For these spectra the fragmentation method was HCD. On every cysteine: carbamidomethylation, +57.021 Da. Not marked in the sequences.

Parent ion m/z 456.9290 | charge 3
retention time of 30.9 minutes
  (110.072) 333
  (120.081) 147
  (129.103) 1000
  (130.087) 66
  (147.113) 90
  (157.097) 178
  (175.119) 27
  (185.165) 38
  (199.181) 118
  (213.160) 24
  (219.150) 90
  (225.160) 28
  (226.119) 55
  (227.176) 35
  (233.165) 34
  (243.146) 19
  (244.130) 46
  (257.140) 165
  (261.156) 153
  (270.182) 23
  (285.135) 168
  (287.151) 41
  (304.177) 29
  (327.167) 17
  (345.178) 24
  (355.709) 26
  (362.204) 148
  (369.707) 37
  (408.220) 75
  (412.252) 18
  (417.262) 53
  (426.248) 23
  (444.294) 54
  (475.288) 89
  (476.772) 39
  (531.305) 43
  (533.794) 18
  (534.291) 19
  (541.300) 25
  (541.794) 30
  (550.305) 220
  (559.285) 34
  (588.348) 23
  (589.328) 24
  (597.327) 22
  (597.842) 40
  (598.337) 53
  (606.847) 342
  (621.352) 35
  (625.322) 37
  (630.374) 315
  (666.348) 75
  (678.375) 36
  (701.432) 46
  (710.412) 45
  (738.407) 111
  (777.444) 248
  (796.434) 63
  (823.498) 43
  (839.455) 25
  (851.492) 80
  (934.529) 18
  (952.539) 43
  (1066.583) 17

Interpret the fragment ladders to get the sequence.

The uncharged mass of the precursor at m/z 456.9290 (3+) is 1367.765 Da.

The y-ion series, read from the C-terminus, with a start of 19.018 (water plus a proton):
y1 147.113: +128.095 = K
y2 261.156: +114.043 = N
y3 362.204: +101.048 = T
y4 475.288: +113.084 = L/I
y? 796.434: +321.146 = residues left unassigned
y? 952.539: +156.105 = R
Delta (MH+ - last y): 416.23 = residues left unassigned

Beginning at a proton (1.007), read the b ions from the N-terminus:
b? 157.097: +156.090 = perhaps R, or G + V (order unknown)
b? 270.182: +113.085 = L/I

Across the two ladders, b 270.182 to the complement of y 952.539: 147.06 = F

Result: <gap 156.090>LFR<gap 321.146>LTNK, incomplete where a mass is shown. L is written for L/I.

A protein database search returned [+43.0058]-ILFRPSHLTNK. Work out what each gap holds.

156.090 = [+43.0058]-I (calculated 156.090)
321.146 = PSH (calculated 321.144)
The peptide's calculated mass is 1367.767 Da.

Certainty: near certain
Peak identities: y(1) = 147.113 | y(2) = 261.156 | y(3) = 362.204 | y(4) = 475.288 | y(7) = 796.434 | y(8) = 952.539 | y(8) 2+ = 476.772 | y(9) 2+ = 550.305 | y(10) 2+ = 606.847 | b(1) = 157.097 | b(2) = 270.182 | y(1)-NH3 = 130.087 | y(2)-H2O = 243.146 | y(2)-NH3 = 244.130 | y(3)-NH3 = 345.178 | y(8)-H2O = 934.529 | y(9)-H2O 2+ = 541.300 | y(9)-NH3 2+ = 541.794 | y(10)-H2O 2+ = 597.842 | y(10)-NH3 2+ = 598.337 | a(1) = 129.103 | internal FR = 304.177 | internal LFR = 417.262 | Imm-H = 110.072 | Imm-F = 120.081